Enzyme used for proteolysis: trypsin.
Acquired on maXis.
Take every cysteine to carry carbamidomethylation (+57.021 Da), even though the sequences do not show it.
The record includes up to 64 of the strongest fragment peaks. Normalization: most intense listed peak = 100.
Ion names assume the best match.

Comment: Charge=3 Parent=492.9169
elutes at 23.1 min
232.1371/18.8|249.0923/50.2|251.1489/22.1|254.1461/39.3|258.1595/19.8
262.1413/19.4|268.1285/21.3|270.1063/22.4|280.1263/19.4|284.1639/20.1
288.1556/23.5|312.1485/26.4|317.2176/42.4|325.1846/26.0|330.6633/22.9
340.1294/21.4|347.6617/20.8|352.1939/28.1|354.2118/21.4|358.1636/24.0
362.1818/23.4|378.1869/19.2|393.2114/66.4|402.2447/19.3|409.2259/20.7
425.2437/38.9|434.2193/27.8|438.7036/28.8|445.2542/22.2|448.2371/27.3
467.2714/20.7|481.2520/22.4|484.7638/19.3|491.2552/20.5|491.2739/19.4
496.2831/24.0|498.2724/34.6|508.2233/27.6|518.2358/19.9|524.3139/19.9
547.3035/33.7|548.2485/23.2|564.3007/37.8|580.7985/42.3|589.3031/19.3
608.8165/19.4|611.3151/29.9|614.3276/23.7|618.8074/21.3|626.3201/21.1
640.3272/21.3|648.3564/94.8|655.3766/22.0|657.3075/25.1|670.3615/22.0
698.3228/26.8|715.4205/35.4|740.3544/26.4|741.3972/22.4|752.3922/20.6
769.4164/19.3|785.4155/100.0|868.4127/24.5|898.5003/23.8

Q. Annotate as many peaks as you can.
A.
785.42 → y7
648.36 → y6
393.21 → y7^2+
249.09 → b2
317.22 → y3
564.30 → y11^2+
547.30 → y5
898.50 → y8
491.27 → y9-18^2+

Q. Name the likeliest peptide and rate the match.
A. M[Oxidation]TTGATIHTTEGLK
Match confidence: very high, 99%

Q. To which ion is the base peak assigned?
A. At m/z 785.4155: y7, corresponding to the last 7 residues (HTTEGLK), charge 1+.

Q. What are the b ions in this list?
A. b2.